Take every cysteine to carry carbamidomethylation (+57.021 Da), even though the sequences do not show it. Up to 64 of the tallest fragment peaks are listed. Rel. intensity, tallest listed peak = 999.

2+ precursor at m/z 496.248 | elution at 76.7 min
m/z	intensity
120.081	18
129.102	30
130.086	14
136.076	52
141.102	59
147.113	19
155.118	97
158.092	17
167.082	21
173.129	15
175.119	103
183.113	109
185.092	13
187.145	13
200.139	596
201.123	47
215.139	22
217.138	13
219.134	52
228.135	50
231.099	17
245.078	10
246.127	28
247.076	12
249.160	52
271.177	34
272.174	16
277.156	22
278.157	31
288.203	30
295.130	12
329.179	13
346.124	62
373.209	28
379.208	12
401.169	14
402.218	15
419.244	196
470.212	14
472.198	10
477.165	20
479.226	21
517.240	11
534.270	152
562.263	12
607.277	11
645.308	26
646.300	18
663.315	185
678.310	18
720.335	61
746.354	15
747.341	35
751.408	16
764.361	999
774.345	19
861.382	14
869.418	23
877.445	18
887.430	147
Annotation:
* 175.119 = y1
* 534.270 = y4
* 663.315 = y5
* 764.361 = y6
* 877.445 = y7
* 228.135 = b2
* 329.179 = b3
* 158.092 = y1-NH3
* 517.240 = y4-NH3
* 645.308 = y5-H2O
* 746.354 = y6-H2O
* 747.341 = y6-NH3
* 200.139 = a2
* 187.145 = int(LT-CO)
* 215.139 = int(LT)
* 231.099 = int(TE)
* 247.076 = int(DM)
Match: NLTELDMR - fair; else NLTEDLMR - speculative
These differ by one swap of neighbours.

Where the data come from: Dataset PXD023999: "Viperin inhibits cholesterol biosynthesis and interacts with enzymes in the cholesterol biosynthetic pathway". Derived from Homo sapiens. Recorded for this sample: strain: HEK293T; material: cells; genotype: 3x-FLAG empty vector; treatment: anti-FLAG pull-down; extract: anti-FLAG immunoprecipitation. Digestion of the proteins employed trypsin. Fragmentation was carried out by HCD, with Orbitrap Fusion as the instrument.